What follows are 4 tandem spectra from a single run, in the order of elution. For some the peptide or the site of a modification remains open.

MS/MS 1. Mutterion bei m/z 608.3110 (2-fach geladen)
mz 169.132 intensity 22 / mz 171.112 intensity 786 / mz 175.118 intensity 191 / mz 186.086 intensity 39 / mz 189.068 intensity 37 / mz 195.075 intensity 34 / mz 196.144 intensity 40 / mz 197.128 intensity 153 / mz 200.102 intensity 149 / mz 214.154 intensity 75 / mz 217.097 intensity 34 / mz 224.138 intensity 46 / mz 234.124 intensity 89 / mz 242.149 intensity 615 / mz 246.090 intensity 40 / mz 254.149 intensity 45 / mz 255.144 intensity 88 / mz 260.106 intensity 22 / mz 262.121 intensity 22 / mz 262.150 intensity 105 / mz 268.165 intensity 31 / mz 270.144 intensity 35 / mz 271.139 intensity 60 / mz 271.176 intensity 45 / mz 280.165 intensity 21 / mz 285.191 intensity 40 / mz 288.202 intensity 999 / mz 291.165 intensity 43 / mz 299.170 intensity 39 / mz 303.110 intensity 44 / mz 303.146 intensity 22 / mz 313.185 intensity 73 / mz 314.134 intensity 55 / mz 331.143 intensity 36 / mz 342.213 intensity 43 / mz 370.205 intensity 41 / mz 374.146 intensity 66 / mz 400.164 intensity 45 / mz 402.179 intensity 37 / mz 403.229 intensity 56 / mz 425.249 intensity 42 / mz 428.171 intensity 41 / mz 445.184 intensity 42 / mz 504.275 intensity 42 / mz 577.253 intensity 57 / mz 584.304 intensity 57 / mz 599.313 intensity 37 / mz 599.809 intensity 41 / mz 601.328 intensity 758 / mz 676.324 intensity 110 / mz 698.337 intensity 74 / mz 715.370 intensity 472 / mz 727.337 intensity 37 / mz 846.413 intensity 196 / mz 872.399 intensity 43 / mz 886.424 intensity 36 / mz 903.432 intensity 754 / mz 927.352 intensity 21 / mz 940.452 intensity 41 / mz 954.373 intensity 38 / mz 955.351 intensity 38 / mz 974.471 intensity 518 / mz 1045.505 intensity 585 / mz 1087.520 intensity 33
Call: AVAAGMNPTDVR[+14.0157], low; alternatively AVAAGMNPTD[+14.0157]VR, very low
Same sequence; the site is what is uncertain.
Annotation for the leading candidate: {"288.202": "y2", "403.229": "y3", "504.275": "y4", "601.328": "y5", "715.370": "y6", "846.413": "y7", "903.432": "y8", "974.471": "y9", "1045.505": "y10", "171.112": "b2", "242.149": "b3", "313.185": "b4", "370.205": "b5", "271.176": "y2-17", "584.304": "y5-17", "698.337": "y6-17", "224.138": "b3-18", "214.154": "a3", "285.191": "a4", "342.213": "a5", "189.068": "int GM", "200.102": "int AAG", "246.090": "int MN", "260.106": "int AGM", "299.170": "int VAAG", "303.110": "int GMN", "314.134": "int PTD", "331.143": "int AAGM", "374.146": "int AGMN", "400.164": "int GMNP"}

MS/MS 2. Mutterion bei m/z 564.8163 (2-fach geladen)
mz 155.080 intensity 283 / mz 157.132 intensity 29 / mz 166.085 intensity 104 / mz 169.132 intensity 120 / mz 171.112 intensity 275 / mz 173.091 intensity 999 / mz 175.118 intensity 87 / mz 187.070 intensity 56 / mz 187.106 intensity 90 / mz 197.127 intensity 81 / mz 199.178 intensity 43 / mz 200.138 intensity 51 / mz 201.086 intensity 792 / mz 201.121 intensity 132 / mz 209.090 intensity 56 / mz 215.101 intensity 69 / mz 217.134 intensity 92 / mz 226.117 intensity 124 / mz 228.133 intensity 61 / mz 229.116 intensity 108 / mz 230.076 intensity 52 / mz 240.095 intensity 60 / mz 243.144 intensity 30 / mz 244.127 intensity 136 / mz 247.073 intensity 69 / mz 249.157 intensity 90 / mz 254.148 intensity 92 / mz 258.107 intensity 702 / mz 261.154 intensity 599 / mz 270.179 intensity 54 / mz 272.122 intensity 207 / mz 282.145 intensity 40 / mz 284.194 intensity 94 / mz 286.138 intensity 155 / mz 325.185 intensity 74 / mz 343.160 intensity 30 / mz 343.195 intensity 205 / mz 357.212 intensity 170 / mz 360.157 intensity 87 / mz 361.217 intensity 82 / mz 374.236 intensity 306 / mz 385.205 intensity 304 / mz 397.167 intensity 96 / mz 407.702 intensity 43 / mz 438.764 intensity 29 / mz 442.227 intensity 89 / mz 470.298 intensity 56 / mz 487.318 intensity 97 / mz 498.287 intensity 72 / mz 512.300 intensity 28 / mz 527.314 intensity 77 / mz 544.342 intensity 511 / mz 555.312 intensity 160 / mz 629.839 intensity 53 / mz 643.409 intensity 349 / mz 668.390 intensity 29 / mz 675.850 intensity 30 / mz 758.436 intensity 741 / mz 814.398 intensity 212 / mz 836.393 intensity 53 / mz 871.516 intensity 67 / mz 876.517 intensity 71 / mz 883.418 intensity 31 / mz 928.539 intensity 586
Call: no peptide assigned

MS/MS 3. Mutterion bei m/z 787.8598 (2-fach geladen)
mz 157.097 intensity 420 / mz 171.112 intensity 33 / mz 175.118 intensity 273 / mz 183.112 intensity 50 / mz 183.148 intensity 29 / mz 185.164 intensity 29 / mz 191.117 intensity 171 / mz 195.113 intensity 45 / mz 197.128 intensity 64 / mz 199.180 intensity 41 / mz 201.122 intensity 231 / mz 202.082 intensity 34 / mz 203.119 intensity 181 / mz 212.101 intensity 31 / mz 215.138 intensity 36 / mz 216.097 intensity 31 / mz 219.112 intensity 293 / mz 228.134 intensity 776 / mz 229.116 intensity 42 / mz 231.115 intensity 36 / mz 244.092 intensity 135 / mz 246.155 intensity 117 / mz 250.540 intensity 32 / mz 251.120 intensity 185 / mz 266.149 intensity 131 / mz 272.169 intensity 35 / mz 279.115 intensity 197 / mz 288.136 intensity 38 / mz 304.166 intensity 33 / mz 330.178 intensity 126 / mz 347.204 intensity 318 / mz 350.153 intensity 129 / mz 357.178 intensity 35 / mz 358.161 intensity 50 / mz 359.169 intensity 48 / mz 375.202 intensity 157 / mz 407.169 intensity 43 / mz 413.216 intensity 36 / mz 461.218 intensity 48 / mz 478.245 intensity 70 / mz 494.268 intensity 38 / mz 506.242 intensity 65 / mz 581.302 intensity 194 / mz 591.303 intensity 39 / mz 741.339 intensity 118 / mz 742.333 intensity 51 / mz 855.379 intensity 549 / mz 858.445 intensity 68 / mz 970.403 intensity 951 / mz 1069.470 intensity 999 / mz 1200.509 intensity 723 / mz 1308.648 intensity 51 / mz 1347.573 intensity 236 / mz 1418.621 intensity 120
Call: GVAFMVDNC[+47.9847]SRTAR, fairly high
Matched intensity: 78%; Bond coverage: 10 of 13; Order taken from the database: G1-V2, C9-R11
Annotation: {"175.118": "y1", "246.155": "y2", "347.204": "y3", "741.339": "y6", "855.379": "y7", "970.403": "y8", "1069.470": "y9", "1200.509": "y10", "1347.573": "y11", "1418.621": "y12", "157.097": "b2", "228.134": "b3", "375.202": "b4", "506.242": "b5", "330.178": "y3-17", "478.245": "a5", "171.112": "int VA", "191.117": "int AF-28", "219.112": "int AF", "231.115": "int MV", "251.120": "int FM-28", "279.115": "int FM", "350.153": "int AFM"}

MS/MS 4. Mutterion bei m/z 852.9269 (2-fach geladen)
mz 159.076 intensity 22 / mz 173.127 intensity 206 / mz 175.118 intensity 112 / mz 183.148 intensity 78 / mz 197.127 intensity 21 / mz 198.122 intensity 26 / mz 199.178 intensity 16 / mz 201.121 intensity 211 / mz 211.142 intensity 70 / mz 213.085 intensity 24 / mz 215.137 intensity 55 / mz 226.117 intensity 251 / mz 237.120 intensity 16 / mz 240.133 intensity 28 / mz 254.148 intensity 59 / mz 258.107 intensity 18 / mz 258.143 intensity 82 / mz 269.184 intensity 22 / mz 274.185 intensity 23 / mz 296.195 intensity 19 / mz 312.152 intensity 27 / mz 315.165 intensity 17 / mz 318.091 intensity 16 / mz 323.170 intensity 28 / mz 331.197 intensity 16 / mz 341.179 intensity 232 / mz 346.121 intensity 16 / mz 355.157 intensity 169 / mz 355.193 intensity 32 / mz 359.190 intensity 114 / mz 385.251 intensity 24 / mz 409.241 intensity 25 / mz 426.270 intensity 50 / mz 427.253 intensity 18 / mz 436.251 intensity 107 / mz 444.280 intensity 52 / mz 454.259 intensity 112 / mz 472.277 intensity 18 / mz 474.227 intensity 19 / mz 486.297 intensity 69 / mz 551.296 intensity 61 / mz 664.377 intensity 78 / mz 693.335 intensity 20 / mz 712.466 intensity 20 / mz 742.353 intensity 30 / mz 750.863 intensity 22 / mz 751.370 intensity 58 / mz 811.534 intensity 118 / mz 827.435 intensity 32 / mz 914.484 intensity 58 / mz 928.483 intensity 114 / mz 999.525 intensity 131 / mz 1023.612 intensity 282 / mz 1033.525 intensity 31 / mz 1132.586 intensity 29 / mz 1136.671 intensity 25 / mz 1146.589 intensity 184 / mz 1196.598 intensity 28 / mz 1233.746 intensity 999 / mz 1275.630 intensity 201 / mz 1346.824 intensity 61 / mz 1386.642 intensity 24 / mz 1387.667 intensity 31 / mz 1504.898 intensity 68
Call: GFPQEFATYLNYVR, fairly high
Matched intensity: 20%; Bond coverage: 10 of 13; Order taken from the database: G1-F2, P3-Q4, N11-Y12
Annotation: {"175.118": "y1", "274.185": "y2", "551.296": "y4", "664.377": "y5", "827.435": "y6", "928.483": "y7", "999.525": "y8", "1146.589": "y9", "1275.630": "y10", "750.863": "y12(2+)", "1386.642": "y11-17", "693.335": "y11-18(2+)", "742.353": "y12-17(2+)"}

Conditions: enzyme=trypsin. The spectra were recorded on Q Exactive.